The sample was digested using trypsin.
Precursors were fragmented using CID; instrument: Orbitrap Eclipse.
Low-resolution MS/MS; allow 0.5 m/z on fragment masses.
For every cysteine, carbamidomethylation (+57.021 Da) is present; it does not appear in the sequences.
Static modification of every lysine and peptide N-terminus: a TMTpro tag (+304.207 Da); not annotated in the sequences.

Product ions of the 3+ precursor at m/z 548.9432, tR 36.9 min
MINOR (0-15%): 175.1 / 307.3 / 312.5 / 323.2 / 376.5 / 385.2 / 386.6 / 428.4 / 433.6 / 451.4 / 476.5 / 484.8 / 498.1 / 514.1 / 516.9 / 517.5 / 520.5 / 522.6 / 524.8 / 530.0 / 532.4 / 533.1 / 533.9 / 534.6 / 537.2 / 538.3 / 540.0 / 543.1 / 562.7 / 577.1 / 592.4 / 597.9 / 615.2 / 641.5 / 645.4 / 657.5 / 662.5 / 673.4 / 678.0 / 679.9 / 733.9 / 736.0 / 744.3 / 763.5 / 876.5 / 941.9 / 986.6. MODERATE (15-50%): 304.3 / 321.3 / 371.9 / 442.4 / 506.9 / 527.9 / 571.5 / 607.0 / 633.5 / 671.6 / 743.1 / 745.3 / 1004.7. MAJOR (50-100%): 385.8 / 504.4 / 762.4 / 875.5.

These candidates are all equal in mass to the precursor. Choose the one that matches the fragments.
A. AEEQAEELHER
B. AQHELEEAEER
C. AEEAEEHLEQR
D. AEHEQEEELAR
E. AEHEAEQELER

B, which is AQHELEEAEER. How many b and y ions match? 7 for A, 18 for B, 5 for C, 5 for D and 8 for E.

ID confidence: firm, 99%
Identified fragments:
304.3  y2
321.3  b3^2
376.5  b1
385.8  b4^2
433.6  b5-H2O^2
442.4  b5^2
476.5  a2
504.4  y4 or b2
506.9  b6^2
543.1  precursor-H2O^3
571.5  y9^2 or b7^2
607.0  b8^2
633.5  y5
641.5  b3
662.5  b9-H2O^2
671.6  b9^2
736.0  b10^2
762.4  y6
763.5  y6 iso1
875.5  y7
876.5  y7 iso1
986.6  y8-H2O
1004.7  y8